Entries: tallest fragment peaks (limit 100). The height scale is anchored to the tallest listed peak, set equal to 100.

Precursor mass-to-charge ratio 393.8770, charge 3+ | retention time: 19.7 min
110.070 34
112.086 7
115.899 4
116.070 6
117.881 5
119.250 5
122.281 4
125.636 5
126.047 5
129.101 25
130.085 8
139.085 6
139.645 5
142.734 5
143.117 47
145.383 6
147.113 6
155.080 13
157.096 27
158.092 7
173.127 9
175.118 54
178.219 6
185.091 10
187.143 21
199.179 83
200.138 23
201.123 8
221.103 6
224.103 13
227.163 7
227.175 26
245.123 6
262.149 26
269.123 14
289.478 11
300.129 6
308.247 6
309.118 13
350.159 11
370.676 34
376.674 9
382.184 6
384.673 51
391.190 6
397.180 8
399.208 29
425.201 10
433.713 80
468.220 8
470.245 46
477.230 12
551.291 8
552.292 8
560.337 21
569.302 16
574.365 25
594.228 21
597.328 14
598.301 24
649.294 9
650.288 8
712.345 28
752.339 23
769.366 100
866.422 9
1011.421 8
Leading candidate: LLSPGNQAHSR
Probability: 99%
Elemental formula: C49H82N18O16; Monoisotopic mass: 1178.6156 Da; Bond coverage: 9 of 10; Protein: Aconitase (Fjoh_1951, A5FII7); Precursor neutral mass: 1178.609 Da; Residues the ladder does not order: none
Peak annotations:
imm H: 110.070
imm R-17: 112.086
internal PG: 155.080
internal SP-28: 157.096
y(1)-17: 158.092
internal LS-28: 173.127
y(1): 175.118
internal SP: 185.091
a(2): 199.179
internal LS: 201.123
b(2): 227.175
y(2)-17: 245.123
y(2): 262.149
internal PGN: 269.123
y(8)(3+): 289.478
internal GNQ: 300.129
y(7)-17(2+): 376.674
y(3)-17: 382.184
internal PGNQ: 397.180
y(3): 399.208
y(8)-17(2+): 425.201
y(8)(2+): 433.713
y(9)-18(2+): 468.220
y(4): 470.245
y(9)(2+): 477.230
y(5): 598.301
y(6): 712.345
y(7)-17: 752.339
y(7): 769.366
y(8): 866.422

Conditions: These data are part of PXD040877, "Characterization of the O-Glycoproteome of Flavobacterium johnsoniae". Sample source (organism): Flavobacterium johnsoniae UW101. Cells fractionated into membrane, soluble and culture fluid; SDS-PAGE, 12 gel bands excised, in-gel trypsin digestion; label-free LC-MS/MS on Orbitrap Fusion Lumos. Experimental condition: strain: UW101; material: soluble fraction; extract: SDS-PAGE gel bands, trypsin digest. Protein digestion was performed with trypsin. Instrument = Orbitrap Fusion Lumos.